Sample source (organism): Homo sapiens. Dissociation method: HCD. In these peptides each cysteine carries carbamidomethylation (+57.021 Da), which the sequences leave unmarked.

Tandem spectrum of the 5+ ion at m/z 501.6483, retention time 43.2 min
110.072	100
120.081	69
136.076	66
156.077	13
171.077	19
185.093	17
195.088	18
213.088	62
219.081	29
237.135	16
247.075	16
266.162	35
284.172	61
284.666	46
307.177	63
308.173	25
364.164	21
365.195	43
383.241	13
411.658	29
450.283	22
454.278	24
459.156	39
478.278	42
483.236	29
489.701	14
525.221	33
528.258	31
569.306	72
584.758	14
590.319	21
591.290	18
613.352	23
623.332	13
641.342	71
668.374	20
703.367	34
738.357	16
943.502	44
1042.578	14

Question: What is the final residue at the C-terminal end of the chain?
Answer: Lysine, symbol K.

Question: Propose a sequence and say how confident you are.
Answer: LGHGLYPDMDPEHVGAFVDAVHK
ID confidence: 99%

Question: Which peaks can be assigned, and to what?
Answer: 284.172 = y2; 383.241 = y3; 454.278 = y4; 569.306 = y5; 668.374 = y6; 943.502 = y9; 1042.578 = y10; 590.319 = y11++; 703.367 = y13++; 308.173 = b3; 365.195 = b4; 478.278 = b5; 641.342 = b6; 266.162 = y2-H2O; 623.332 = b6-H2O; 450.283 = a5; 185.093 = int PD-CO; 195.088 = int GH; 213.088 = int PD; 219.081 = int DM-CO; 237.135 = int HV; 247.075 = int DM; 364.164 = int PEH; 459.156 = int PDMD; 591.290 = int PEHVGA; 110.072 = imm(H); 120.081 = imm(F); 136.076 = imm(Y)

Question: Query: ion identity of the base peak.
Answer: Assignment for m/z 110.072: imm(H), i.e. the immonium ion of histidine.